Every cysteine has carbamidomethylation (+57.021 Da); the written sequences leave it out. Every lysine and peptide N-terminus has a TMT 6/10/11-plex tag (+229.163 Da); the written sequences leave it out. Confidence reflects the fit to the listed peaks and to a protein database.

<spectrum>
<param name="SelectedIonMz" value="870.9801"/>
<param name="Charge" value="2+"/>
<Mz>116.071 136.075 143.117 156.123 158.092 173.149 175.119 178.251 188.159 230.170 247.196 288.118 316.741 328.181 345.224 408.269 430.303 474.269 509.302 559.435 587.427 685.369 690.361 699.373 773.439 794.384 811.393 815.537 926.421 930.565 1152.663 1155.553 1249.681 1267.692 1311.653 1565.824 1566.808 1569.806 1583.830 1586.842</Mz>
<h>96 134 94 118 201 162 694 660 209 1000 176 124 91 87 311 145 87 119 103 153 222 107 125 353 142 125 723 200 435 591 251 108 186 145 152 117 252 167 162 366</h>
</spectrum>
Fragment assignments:
y(1): 175.119
y(3): 345.224
y(4): 474.269
y(7): 811.393
y(8): 926.421
b(1): 587.427
b(3): 815.537
b(4): 930.565
b(5)^2: 509.302
b(7): 1267.692
y(1)-NH3: 158.092
b(7)-H2O: 1249.681
b(8)-NH3^2: 690.361
a(1): 559.435
SEA internal: 288.118
imm Y: 136.075
intact tag: 230.170
Proposed sequence: KLDDSYSEAVR, 0.99
Modifications: only the fixed ones; Formula: C70[13C]8H127N17[15N]2O25; Precursor mass error: -0.2 ppm; Organism: Homo sapiens; Measured neutral mass: 1739.946 Da; Stretches of unproven order: L2-D3, Y6-S7, A9-V10

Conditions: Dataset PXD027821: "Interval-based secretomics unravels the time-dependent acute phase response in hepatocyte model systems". Taxonomy: Homo sapiens. Conditions of this sample: material: secretome (cell culture supernatant). enzyme=trypsin. Mass spectrometer used: Q Exactive.